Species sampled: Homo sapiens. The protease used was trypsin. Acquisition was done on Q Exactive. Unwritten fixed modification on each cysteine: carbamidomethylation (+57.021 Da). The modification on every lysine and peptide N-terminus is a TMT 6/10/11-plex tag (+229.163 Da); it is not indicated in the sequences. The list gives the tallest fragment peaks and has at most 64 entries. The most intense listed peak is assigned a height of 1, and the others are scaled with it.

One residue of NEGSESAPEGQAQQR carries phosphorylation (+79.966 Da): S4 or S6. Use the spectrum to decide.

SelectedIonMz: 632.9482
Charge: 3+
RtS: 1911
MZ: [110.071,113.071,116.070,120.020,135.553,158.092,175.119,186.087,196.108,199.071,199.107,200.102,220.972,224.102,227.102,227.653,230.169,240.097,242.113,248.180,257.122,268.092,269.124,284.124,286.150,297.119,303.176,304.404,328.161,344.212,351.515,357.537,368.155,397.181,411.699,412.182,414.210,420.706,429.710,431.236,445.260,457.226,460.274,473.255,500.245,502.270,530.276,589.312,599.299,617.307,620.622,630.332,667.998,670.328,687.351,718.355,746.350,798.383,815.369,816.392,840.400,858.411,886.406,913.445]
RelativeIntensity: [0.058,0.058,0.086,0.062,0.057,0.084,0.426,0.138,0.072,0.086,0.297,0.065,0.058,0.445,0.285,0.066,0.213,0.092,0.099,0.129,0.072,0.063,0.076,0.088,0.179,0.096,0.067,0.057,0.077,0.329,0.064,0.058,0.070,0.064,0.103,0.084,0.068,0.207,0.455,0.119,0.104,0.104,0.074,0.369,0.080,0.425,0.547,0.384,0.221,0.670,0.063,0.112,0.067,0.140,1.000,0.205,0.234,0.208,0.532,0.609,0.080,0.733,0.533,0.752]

b4 at 617.307 and b5 at 746.350 can be explained by S6 but not by S4. S6 is the site: NEGSES(ph)APEGQAQQR.

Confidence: secure
Fragment annotation:
158.09 y1-NH3
175.12 y1
186.09 internal GQ
199.11 internal PE-CO
200.10 internal QA
227.10 internal PE
230.17 cleaved tag
257.12 internal QQ
284.12 internal PEG
286.15 y2-NH3
303.18 y2
328.16 internal QAQ
344.21 b1
412.18 internal PEGQ
414.21 y3-NH3
431.24 y3
445.26 a2
457.23 y8^2
473.26 b2
502.27 y4
530.28 b3
589.31 a4
599.30 b4-H2O
617.31 b4
630.33 y5
670.33 y6-NH3
687.35 y6
718.36 a5
746.35 b5
798.38 y7-H2O
815.37 b6-H3PO4
816.39 y7
886.41 b7-H3PO4
913.45 y8